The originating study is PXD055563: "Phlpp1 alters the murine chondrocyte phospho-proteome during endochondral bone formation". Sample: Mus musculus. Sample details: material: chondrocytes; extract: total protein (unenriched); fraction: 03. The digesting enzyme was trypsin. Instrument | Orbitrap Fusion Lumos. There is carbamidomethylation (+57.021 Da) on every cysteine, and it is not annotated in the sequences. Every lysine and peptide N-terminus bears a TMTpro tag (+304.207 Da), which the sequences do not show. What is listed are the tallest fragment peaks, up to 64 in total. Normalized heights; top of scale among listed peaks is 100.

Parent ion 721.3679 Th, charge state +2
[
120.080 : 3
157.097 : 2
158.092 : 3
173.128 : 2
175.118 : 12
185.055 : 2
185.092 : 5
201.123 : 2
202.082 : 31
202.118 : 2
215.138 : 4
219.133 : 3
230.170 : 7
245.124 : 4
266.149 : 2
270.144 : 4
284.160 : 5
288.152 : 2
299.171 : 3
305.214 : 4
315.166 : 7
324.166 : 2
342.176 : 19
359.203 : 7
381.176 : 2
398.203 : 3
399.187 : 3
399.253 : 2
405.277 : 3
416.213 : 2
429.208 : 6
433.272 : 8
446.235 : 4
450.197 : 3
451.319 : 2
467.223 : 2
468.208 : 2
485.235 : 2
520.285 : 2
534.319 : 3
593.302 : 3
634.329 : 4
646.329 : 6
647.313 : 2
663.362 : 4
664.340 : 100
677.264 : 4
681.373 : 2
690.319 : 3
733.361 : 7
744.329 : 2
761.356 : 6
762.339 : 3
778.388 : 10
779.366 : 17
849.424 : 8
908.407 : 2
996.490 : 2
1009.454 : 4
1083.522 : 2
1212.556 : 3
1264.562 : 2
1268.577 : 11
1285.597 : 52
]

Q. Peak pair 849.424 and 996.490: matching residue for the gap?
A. The step is 147.066; phenylalanine (F) has residue mass 147.068 and matches it.

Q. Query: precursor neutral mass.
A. Neutral mass: 1440.721 Da; formula: (m/z − 1.00728) × 2.

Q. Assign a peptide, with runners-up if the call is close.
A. QTEN(deam)AFSPSR (confidence 99%)

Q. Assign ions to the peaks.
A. y6 664.34; y3-17 342.18; y7 779.37; y1 175.12; b4 778.39; b1 433.27; b5 849.42; y3 359.20; b3-17 646.33; y4-17 429.21; b4-17 761.36; internal SP 185.09; y4 446.24; b3 663.36; y9 1009.45; y2-17 245.12; cleaved tag 305.21; y7-17 762.34; y5 593.30; immonium F 120.08; b2 534.32; y1-17 158.09; a1 405.28; internal SP-28 157.10; b6 996.49; y6-17 647.31; y8 908.41; b7 1083.52; y5-18^2 288.15

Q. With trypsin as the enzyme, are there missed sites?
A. No missed cleavages.

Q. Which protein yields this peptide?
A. Caldesmon 1 (Cald1, E9QA16), residues 248 to 257.

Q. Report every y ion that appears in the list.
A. y1, y3, y4, y5, y6, y7, y8 and y9.